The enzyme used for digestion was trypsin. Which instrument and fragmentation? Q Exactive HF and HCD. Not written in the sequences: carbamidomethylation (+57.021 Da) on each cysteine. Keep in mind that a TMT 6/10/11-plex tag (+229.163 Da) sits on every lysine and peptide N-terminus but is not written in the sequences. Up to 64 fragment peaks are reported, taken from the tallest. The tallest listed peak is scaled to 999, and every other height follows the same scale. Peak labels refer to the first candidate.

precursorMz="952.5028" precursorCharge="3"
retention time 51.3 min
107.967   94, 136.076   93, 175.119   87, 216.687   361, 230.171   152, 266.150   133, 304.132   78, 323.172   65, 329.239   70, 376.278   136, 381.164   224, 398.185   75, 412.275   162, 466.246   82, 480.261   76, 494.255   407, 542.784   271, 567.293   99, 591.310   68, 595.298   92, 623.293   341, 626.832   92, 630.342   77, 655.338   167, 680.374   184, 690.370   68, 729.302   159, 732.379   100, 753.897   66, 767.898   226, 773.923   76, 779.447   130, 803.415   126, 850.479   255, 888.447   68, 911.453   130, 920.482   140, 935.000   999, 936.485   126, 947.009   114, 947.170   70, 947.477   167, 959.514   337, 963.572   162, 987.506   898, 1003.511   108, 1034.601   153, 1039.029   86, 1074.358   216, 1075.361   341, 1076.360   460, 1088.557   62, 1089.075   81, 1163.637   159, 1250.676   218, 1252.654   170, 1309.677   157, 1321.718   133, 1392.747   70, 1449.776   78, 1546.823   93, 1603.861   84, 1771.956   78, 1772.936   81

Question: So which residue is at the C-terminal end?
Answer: Arginine [R].

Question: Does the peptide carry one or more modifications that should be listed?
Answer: Negative.

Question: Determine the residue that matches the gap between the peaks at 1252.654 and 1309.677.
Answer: The separation is 57.023, consistent with glycine (G) at residue mass 57.021.

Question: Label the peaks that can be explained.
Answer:
mz,ion
175.119,y1
466.246,y4
567.293,y5
680.374,y6
779.447,y7
850.479,y8
963.572,y9
1034.601,y10
1163.637,y11
1250.676,y12
1321.718,y13
1392.747,y14
1449.776,y15
1546.823,y16
773.923,y16^2
1603.861,y17
1771.956,y19
935.000,y20^2
630.342,b3
888.447,b7
987.506,b8
494.255,b8^2
542.784,b9^2
591.310,b10^2
1252.654,b11
626.832,b11^2
1309.677,b12
655.338,b12^2
732.379,b14^2
767.898,b15^2
803.415,b16^2
911.453,b18^2
1003.511,b20^2
1039.029,b21^2
1088.557,b22^2
959.514,a8
266.150,internal PPA
323.172,internal PPAG
230.171,cleaved tag

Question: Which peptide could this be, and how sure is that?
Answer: ERDGGSGVPPAGPGAASEALAVLTSFGR
Estimated confidence: confident, 99%

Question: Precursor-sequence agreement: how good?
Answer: Since the calculated m/z is 952.4998, the error works out to +3.1 ppm.

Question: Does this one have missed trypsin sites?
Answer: 1 skipped, after R2.